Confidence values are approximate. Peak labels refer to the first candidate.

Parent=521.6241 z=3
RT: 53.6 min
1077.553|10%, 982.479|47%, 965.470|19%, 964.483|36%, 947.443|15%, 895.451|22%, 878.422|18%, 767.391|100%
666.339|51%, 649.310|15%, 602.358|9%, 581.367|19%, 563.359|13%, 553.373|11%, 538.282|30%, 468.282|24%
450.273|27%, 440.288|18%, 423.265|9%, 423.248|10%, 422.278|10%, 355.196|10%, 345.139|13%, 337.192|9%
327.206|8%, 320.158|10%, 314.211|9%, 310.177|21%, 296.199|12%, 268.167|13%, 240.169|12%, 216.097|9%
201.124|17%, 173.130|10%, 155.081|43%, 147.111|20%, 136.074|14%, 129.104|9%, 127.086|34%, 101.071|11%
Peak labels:
- y1 +K, 147.111
- y2 +Y, 310.177
- y3 +L, 423.265
- y4 +D, 538.282
- y5 +Q, 666.339
- y6 +T, 767.391
- y7 +Q, 895.451
- y8 +S, 982.479
- b2 +GP, 155.081
- b3 +L, 268.167
- b4 +S, 355.196
- b5 +L, 468.282
- b6 +L, 581.367
- y5-NH3, 649.310
- y7-NH3, 878.422
- y8-H2O, 964.483
- y8-NH3, 965.470
- y9-H2O, 1077.553
- b4-H2O, 337.192
- b5-H2O, 450.273
- b6-H2O, 563.359
- a2, 127.086
- a3, 240.169
- a5, 440.288
- a6, 553.373
- int LS-CO, 173.130
- int LS, 201.124
- int SQ, 216.097
- int TQD, 345.139
- Imm-Q, 101.071
- Imm-Y, 136.074
Top candidate: GPLSLLSQTQDLYK
Match probability: 99%
Monoisotopic mass: 1561.8352 Da
Protein's organism: Cannabis sativa
Neutral mass: 1561.850 Da

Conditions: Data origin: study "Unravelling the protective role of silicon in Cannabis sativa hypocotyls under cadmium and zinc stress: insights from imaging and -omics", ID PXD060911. Sample from Cannabis sativa. The sample: material: hypocotyl; treatment: cadmium + silicon. Enzymatic digestion was performed using trypsin. Fragmentation was carried out by CID, with TripleTOF 6600 as the instrument.